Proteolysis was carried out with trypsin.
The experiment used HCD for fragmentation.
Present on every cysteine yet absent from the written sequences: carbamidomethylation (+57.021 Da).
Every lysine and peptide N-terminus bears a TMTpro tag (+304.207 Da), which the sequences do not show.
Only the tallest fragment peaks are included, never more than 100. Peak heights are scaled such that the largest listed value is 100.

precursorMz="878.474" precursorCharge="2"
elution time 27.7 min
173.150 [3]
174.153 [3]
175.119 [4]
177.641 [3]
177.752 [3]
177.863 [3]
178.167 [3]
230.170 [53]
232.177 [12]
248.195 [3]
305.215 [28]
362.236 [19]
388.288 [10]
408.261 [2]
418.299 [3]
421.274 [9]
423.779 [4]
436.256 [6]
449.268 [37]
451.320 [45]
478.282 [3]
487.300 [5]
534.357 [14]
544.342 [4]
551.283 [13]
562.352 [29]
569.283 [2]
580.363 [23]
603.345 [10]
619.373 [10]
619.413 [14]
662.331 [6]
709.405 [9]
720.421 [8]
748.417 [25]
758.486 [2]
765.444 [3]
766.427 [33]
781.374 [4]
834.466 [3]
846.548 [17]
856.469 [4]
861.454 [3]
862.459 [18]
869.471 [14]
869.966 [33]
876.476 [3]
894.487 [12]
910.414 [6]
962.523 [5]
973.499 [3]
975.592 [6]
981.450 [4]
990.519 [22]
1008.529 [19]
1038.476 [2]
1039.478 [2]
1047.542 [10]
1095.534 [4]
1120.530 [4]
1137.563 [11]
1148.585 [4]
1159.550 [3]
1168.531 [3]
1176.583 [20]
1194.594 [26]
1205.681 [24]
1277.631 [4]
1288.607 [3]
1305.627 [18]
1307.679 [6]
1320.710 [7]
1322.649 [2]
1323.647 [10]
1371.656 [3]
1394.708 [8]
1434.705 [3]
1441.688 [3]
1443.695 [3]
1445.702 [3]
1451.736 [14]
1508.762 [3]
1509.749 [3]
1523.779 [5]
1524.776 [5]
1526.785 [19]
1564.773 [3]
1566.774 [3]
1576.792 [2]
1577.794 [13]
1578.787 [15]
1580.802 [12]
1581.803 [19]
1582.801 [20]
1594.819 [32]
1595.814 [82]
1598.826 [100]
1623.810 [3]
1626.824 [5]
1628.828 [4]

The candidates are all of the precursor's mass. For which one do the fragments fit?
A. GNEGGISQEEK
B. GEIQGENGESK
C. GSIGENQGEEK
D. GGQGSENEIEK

C, peptide GSIGENQGEEK.

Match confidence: 99%
Annotated peaks: 451.320 is y1 | 449.268 is b2 | 766.427 is y4 | 869.966 is p-NH3 2+ | 562.352 is b3 | 305.215 is cleaved tag | 1194.594 is y8 | 748.417 is b5 | 580.363 is y2 | 990.519 is b7 | 1176.583 is b9 | 1008.529 is y6 | 362.236 is b1 | 1305.627 is b10 | 862.459 is b6 | 869.471 is p-H2O 2+ | 534.357 is a3 | 894.487 is y5 | 1137.563 is y7 | 619.373 is b4 | 1047.542 is b8 | 709.405 is y3 | 421.274 is a2 | 720.421 is a5 | 1394.708 is y10 | 1307.679 is y9 | 962.523 is a7 | 1277.631 is a10 | 544.342 is b3-H2O | 1148.585 is a9 | 973.499 is b7-NH3 | 1159.550 is b9-NH3 | 834.466 is a6 | 876.476 is y5-H2O | 1288.607 is b10-NH3